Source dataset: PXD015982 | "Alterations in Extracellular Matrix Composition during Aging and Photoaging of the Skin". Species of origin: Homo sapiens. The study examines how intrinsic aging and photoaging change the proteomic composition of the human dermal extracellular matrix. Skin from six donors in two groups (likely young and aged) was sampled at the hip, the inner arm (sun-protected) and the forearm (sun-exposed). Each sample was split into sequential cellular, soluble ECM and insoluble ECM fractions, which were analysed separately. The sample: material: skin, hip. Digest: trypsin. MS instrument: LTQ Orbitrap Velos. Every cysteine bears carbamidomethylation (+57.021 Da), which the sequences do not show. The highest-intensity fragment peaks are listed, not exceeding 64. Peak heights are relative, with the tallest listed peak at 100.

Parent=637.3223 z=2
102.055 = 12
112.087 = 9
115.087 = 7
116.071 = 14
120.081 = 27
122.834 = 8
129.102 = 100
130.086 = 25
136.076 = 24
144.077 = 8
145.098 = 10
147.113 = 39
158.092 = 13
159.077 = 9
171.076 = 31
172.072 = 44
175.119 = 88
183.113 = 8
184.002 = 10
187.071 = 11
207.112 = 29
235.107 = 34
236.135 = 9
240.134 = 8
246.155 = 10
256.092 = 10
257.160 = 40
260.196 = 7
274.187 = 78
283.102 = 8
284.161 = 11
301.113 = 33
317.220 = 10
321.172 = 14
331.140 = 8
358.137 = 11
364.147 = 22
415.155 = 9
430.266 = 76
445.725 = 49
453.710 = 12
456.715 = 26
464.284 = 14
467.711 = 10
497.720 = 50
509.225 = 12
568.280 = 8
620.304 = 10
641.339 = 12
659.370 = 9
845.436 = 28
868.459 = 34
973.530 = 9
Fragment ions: y1 = 147.113, y2 = 260.196, y3 = 317.220, y4 = 430.266, y7 = 659.370, y9 = 845.436, y10 = 973.530, b2 = 172.072, b3 = 301.113, y1-18 = 129.102, y1-17 = 130.086, b3-18 = 283.102, a2 = 144.077, int P(ox)GL = 284.161, E immonium = 102.055
Call: NGEKGETGAP(ox)GLK
Certainty: probable
Chemical formula: C52H88N16O21 | Calculated mass: 1272.6310 Da | Explained intensity: 35% | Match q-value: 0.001 | Source protein: Collagen alpha-1(III) chain (COL3A1, P02461) | Location: 272-284 | Residues whose order the peaks leave open: N1-G2, G5-E6, T7-A9